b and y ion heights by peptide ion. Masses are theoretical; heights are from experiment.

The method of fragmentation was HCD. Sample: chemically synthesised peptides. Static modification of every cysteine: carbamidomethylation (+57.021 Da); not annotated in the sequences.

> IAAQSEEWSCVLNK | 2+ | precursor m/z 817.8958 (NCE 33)
(147.113,17%) [y1]
(185.128,100%) [b2]
(256.166,27%) [b3]
(261.156,54%) [y2]
(374.240,49%) [y3]
(384.224,11%) [b4]
(471.256,3%) [b5]
(473.308,20%) [y4]
(600.299,3%) [b6]
(633.339,26%) [y5]
(690.317,2%) [y11++]
(720.371,65%) [y6]
(729.341,3%) [b7]
(906.450,54%) [y7]
(915.421,3%) [b8]
(1002.453,1%) [b9]
(1035.493,34%) [y8]
(1162.483,1%) [b10]
(1164.535,27%) [y9]
(1251.567,75%) [y10]
(1261.552,2%) [b11]
(1379.626,8%) [y11]
(1450.663,13%) [y12]
(1521.700,6%) [y13]

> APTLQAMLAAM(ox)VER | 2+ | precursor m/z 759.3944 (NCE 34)
(169.097,48%) [b2]
(175.119,100%) [y1]
(270.145,83%) [b3]
(383.229,28%) [b4]
(403.230,10%) [y3]
(511.287,45%) [b5]
(550.265,10%) [y4]
(582.325,21%) [b6]
(621.302,21%) [y5]
(692.340,55%) [y6]
(805.424,45%) [y7]
(936.464,55%) [y8]
(1007.501,76%) [y9]
(1135.560,55%) [y10]
(1248.644,21%) [y11]
(1349.692,14%) [y12]

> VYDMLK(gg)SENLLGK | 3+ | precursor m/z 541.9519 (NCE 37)
(147.113,21%) [y1]
(204.134,100%) [y2]
(263.139,20%) [b2]
(317.218,57%) [y3]
(378.166,53%) [b3]
(430.302,17%) [y4]
(501.783,12%) [y8++]
(509.206,3%) [b4]
(544.345,26%) [y5]
(558.325,12%) [y9++]
(622.291,2%) [b5]
(623.845,2%) [y10++]
(654.319,1%) [b10++]
(673.388,21%) [y6]
(760.420,93%) [y7]
(1002.558,35%) [y8]
(1115.642,10%) [y9]
(1246.682,1%) [y10]

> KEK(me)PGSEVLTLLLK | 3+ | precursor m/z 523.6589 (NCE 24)
(147.113,26%) [y1]
(260.197,13%) [y2]
(350.752,5%) [y6++]
(385.706,20%) [b7++]
(400.286,3%) [y7++]
(435.240,34%) [b8++]
(486.365,11%) [y4]
(491.782,28%) [b9++]
(542.306,13%) [b10++]
(587.413,39%) [y5]
(598.848,27%) [b11++]
(655.390,55%) [b12++]
(656.416,14%) [y12++]
(700.497,50%) [y6]
(711.932,38%) [b13++]
(720.937,100%) [y13++]
(770.404,4%) [b7]
(799.565,15%) [y7]
(869.473,6%) [b8]
(1169.714,3%) [y11]